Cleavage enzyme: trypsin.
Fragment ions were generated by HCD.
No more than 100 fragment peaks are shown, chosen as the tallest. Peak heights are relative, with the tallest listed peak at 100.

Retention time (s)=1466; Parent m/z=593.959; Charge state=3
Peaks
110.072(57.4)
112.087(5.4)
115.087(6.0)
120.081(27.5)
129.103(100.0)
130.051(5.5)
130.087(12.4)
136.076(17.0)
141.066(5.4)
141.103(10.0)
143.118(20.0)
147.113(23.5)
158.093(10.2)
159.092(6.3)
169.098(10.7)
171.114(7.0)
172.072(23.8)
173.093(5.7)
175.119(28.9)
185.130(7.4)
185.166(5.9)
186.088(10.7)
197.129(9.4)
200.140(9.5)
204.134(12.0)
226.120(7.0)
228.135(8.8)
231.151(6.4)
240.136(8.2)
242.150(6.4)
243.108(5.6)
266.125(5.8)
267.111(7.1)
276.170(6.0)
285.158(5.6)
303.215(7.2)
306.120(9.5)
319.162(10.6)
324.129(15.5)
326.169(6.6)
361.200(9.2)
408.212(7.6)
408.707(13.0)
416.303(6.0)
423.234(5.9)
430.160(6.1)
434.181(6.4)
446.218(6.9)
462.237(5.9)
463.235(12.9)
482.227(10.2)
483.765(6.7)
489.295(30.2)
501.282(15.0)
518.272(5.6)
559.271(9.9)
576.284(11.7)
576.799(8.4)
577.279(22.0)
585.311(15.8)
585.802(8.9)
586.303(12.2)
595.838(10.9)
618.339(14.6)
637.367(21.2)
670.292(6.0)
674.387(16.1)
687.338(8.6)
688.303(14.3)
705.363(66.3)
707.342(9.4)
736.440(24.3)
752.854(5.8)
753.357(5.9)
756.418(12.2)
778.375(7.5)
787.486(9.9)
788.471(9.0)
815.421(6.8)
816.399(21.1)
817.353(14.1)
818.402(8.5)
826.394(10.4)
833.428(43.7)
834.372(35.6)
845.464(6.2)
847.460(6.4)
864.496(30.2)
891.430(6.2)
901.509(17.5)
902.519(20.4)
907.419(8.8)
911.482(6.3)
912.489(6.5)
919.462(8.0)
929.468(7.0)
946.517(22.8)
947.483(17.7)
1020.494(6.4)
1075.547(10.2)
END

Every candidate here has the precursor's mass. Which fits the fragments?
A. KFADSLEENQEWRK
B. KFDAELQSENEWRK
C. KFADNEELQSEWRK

C, i.e. KFADNEELQSEWRK.

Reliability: confident, 99%
Peak labels:
147.113	y1
303.215	y2
489.295	y3
618.339	y4
705.363	y5
833.428	y6
946.517	y7
1075.547	y8
752.854	y12^2
826.394	y13^2
276.170	b2
462.237	b4
576.284	b5
834.372	b7
129.103	y1-H2O
130.087	y1-NH3
815.421	y6-H2O
816.399	y6-NH3
408.212	y6-H2O^2
408.707	y6-NH3^2
688.303	b6-NH3
430.160	int ADNE
112.087	immonium R-NH3
120.081	immonium F
159.092	immonium W
753.357	y12^2+i
Probably mixed in: EGHQVTLFTR, charge 2, m/z 594.31; its peaks: y1 175.119, b3 324.129, y3 423.234, y5 637.367, y6 736.440, y7 864.496